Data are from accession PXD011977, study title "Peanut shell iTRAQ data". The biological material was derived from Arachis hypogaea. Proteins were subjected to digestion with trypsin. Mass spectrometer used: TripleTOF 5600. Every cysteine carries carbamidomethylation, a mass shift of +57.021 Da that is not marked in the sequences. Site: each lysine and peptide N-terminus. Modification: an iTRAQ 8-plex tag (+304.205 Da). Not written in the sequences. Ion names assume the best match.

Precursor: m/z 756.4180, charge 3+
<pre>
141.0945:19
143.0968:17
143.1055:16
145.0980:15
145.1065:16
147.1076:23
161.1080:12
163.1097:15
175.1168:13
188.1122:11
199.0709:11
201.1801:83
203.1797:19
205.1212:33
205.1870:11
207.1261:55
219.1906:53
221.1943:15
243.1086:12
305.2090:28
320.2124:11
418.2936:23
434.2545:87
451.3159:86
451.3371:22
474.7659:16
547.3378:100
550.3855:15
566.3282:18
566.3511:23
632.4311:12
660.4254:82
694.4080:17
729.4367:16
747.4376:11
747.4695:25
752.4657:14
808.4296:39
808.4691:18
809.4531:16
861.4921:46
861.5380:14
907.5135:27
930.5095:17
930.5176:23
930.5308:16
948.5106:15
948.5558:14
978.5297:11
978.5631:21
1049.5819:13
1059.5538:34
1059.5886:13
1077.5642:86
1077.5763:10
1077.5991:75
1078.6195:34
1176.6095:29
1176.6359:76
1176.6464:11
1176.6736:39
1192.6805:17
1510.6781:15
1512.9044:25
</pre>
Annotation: 451.32 [y1], 566.35 [y2], 694.41 [y3], 907.51 [y5], 978.56 [y6], 434.25 [b1], 547.34 [b2], 660.43 [b3], 747.47 [b4], 861.49 [b5], 1077.58 [b7], 1176.65 [b8], 729.44 [b4-H2O], 930.52 [b6-H2O], 1059.55 [b7-H2O], 632.43 [a3], 1049.58 [a7]
Putative peptide: ELLSNSEVIAVNQDK (confidence 99%)
Formula: C84[13C]14H167N25[15N]2O33
Mass error: -13.6 ppm
Intensity explained: 35%
Cleavages seen: 12 of 14
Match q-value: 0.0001
Protein: Alpha-galactosidase (Ahy_B05g074294, A0A444YYF7)
Protein positions: 301-315
Species: Arachis hypogaea
Observed mass: 2266.232 Da